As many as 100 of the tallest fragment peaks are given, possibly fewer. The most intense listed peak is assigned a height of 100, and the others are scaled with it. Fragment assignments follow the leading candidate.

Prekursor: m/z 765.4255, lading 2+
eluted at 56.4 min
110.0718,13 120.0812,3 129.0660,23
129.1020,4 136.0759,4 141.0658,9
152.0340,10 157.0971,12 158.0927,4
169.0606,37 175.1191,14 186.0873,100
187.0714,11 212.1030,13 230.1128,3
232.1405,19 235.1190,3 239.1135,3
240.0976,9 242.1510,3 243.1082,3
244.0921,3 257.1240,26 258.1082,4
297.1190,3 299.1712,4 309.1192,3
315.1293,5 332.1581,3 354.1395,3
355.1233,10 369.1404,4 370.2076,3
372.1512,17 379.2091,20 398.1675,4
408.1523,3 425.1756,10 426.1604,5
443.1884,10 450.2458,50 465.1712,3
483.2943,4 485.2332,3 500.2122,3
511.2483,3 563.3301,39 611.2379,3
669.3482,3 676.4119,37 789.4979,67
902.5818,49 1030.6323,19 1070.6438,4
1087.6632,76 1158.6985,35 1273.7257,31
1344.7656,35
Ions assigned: 175.1191 is y1 +R; 232.1405 is y2 +G; 379.2091 is y3 +F; 450.2458 is y4 +A; 563.3301 is y5 +L; 676.4119 is y6 +L; 789.4979 is y7 +L; 902.5818 is y8 +I; 1030.6323 is y9 +Q; 1087.6632 is y10 +G; 1158.6985 is y11 +A; 1273.7257 is y12 +D; 1344.7656 is y13 +A; 186.0873 is b2 +GQ; 257.1240 is b3 +A; 372.1512 is b4 +D; 443.1884 is b5 +A; 500.2122 is b6 +G; 1070.6438 is y10-17; 169.0606 is b2-17; 239.1135 is b3-18; 240.0976 is b3-17; 354.1395 is b4-18; 355.1233 is b4-17; 425.1756 is b5-18; 426.1604 is b5-17; 611.2379 is b7-17; 158.0927 is a2; 129.0660 is internal AG; 187.0714 is internal AD; 242.1510 is internal QI; 244.0921 is internal DAG; 258.1082 is internal ADA; 299.1712 is internal GQI; 315.1293 is internal QAD; 370.2076 is internal AGQI; 120.0812 is imm. F
Top candidate: GQADAGQILLLAFGR
Certainty: high, 99%
Mods: none | Elemental formula: C68H112N20O20 | Monoisotopic mass: 1528.8362 Da | Intensity explained: 88% | Bonds covered: 13 of 14 | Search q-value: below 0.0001 | Order taken from the database: G1-Q2

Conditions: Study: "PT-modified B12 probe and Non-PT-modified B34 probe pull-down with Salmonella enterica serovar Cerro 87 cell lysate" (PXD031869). Taxon: Salmonella enterica subsp. enterica serovar Cerro. The proteins had been digested by trypsin. MS used: Q Exactive.